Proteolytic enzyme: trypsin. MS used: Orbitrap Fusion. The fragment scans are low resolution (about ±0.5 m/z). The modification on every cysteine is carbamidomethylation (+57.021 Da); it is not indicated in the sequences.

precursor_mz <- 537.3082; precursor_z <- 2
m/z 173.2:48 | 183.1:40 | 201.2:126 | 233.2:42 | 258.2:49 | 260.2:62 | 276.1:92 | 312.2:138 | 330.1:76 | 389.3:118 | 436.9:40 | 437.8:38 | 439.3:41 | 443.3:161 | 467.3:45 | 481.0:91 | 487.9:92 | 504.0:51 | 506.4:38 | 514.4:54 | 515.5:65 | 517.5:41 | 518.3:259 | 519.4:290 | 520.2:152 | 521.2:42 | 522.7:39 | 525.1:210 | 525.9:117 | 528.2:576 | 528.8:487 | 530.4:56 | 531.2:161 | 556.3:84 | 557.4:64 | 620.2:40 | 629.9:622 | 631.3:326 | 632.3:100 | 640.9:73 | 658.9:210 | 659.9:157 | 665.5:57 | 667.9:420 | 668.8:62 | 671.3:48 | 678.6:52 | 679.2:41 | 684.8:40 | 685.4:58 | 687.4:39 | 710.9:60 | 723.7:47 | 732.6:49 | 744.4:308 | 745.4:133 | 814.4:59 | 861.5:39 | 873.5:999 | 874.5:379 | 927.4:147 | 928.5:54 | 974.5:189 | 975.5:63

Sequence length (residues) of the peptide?
Peptide length = 9 residues.

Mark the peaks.
y(2) +LK	260.2
y(3) +E	389.3
y(4) +E	518.3
y(5) +L	631.3
y(6) +L	744.4
y(7) +E	873.5
y(8) +T	974.5
y(8)(2+)	487.9
b(2) +VT	201.2
b(3) +E	330.1
b(4) +L	443.3
b(5) +L	556.3
b(6) +E	685.4
b(7) +E	814.4
b(8) +L	927.4
b(2)-H2O	183.1
b(3)-H2O	312.2
a(2)	173.2
prec-H2O(2+)	528.2
y(5) iso1	632.3
y(6) iso1	745.4
y(7) iso1	874.5
b(8) iso1	928.5
y(8) iso1	975.5

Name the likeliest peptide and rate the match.
VTELLEELK
Chance of being right: 0.99
Alternative assignments: -

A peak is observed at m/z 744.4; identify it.
The signal at m/z 744.4 corresponds to y(6), namely the last 6 residues (LLEELK), charge 1+.

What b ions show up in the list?
b2, b3, b4, b5, b6, b7 and b8.

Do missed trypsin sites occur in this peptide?
Zero.

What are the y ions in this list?
y2, y3, y4, y5, y6, y7 and y8.